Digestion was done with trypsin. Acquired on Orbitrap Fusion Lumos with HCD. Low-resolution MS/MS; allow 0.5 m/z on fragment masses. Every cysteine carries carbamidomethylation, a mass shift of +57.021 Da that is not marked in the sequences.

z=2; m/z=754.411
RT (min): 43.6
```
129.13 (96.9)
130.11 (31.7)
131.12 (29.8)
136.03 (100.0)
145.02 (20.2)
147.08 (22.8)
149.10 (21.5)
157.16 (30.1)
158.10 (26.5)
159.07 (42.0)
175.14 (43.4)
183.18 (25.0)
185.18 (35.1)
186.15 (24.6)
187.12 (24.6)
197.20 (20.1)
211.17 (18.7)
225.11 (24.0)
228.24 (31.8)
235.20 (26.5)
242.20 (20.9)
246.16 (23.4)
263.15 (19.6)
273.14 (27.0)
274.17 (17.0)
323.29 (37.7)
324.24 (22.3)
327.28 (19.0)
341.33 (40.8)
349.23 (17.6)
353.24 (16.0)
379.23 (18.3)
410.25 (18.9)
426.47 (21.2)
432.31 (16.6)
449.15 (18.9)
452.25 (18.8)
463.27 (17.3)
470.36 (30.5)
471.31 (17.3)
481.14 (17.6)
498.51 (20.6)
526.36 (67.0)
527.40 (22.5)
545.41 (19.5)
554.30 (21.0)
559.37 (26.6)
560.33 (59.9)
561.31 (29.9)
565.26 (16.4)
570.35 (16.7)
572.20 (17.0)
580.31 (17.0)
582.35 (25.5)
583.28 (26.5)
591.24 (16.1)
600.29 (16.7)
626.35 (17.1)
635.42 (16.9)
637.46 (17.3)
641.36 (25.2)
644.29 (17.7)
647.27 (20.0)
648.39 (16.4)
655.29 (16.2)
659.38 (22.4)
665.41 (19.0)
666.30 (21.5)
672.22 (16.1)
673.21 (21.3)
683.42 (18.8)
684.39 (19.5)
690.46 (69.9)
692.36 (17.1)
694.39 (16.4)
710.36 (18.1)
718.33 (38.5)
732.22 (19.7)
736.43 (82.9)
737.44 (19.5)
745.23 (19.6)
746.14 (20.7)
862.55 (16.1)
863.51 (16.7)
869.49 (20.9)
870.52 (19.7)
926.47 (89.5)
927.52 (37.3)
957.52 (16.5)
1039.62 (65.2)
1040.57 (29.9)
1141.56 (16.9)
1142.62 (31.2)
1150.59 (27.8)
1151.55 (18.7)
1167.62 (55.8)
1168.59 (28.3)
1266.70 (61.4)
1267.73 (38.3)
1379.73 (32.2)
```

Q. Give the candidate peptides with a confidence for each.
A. KLVQIGDIDYSTR (prob. 99%)

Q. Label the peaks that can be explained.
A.
ion	m/z
y1	175.14
y4	526.36
y5	641.36
y7	869.49
y8	926.47
y9	1039.62
y10	1167.62
y11	1266.70
y12	1379.73
y12(2+)	690.46
b2	242.20
b3	341.33
b5	582.35
y1-18	157.16
y10-17	1150.59
b3-18	323.29
b4-17	452.25
imm(Y)	136.03
y4+i	527.40
y8+i	927.52
y9+i	1040.57
y10-17+i	1151.55
y10+i	1168.59
y11+i	1267.73

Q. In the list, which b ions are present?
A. b2, b3 and b5.

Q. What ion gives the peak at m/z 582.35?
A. The signal at m/z 582.35 corresponds to b5, namely the first 5 residues (KLVQI), charge 1+.

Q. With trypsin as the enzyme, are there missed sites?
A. Yes, 1; the enzyme did not cut after K1.